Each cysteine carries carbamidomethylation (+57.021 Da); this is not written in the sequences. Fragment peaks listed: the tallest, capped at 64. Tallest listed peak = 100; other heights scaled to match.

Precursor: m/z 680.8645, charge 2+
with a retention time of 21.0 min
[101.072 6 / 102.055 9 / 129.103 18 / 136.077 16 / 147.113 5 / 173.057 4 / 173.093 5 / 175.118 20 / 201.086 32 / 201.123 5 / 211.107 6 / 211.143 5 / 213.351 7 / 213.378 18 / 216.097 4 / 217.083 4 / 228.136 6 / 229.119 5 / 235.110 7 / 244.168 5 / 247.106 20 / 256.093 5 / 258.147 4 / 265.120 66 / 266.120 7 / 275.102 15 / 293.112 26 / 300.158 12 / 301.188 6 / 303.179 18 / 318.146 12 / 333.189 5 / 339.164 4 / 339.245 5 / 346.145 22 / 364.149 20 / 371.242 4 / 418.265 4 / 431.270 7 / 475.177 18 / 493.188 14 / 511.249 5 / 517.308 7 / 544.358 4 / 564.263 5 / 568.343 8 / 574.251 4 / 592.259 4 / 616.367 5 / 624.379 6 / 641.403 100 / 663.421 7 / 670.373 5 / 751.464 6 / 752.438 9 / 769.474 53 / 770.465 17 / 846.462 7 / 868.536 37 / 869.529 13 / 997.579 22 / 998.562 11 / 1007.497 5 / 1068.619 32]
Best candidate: EYAEVQPLKGAR
Match probability: 0.99
PTMs: none
Formula: C60H97N17O19
Calculated monoisotopic mass: 1359.7147 Da
Error: -0.2 ppm
Cleavages seen: 9 of 11
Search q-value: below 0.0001
From protein: Adenosylhomocysteinase (ahcY, P9WGV3)
Taxon: Mycobacterium tuberculosis
Observed mass: 1359.714 Da
Fragment ions: {"101.072": "Imm-Q", "102.055": "a1", "136.077": "Imm-Y", "173.093": "int(AE-CO)", "175.118": "y1", "201.086": "int(AE)", "201.123": "int(EV-CO)", "211.107": "int(EV-H2O)", "211.143": "int(PL)", "228.136": "int(VQ)", "229.119": "int(EV)", "265.120": "a2", "275.102": "b2-H2O", "293.112": "b2", "303.179": "y3", "346.145": "b3-H2O", "364.149": "b3", "431.270": "y4", "475.177": "b4-H2O", "493.188": "b4", "544.358": "y5", "564.263": "a5", "574.251": "b5-H2O", "592.259": "b5", "624.379": "y6-NH3", "641.403": "y6", "752.438": "y7-NH3", "769.474": "y7", "868.536": "y8", "997.579": "y9", "1068.619": "y10"}

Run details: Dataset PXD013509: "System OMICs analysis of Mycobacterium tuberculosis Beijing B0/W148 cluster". The sample comes from Mycobacterium tuberculosis. Enzyme: trypsin. Note that the instrument was Q Exactive.